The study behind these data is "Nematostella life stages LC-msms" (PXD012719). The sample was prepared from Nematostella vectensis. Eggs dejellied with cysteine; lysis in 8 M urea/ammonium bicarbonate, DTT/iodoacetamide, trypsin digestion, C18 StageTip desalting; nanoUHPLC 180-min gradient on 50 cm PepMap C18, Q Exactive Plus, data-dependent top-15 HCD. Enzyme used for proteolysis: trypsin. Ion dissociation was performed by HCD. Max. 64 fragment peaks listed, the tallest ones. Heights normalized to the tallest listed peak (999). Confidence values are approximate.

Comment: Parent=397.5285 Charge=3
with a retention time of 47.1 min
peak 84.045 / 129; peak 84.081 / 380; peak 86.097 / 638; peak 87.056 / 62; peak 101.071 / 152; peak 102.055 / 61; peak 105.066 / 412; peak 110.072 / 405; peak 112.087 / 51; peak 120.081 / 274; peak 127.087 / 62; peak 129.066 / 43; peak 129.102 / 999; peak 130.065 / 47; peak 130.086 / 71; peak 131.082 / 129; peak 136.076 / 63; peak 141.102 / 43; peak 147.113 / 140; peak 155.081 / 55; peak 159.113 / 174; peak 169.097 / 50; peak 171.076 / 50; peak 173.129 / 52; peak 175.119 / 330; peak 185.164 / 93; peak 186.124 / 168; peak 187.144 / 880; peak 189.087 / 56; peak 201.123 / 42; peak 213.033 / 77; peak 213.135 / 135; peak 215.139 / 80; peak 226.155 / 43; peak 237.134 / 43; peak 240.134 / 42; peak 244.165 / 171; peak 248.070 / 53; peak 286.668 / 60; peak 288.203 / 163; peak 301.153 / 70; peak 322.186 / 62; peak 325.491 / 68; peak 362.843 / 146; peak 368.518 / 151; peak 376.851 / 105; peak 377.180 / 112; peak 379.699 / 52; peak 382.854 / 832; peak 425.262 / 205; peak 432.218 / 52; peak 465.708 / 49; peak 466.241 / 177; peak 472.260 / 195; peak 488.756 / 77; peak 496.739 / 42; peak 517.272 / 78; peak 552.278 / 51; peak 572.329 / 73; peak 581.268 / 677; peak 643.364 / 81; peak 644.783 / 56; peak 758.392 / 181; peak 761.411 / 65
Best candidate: SC(+57.02)GKDAFHIR
Confidence in the match: high
Modified residues: carbamidomethylation on C2
Error: -2.1 ppm
Explained intensity: 34%
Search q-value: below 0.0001
Neutral mass: 1189.564 Da
Fragment assignments:
mz,ion
175.119,y1
288.203,y2
425.262,y3
213.135,y3²⁺
572.329,y4
286.668,y4²⁺
643.364,y5
322.186,y5²⁺
758.392,y6
379.699,y6²⁺
472.260,y8²⁺
552.278,y9²⁺
368.518,y9³⁺
248.070,b2
301.153,internal GKD
84.081,immonium K-NH3
86.097,immonium L/I
110.072,immonium H
112.087,immonium R-NH3
120.081,immonium F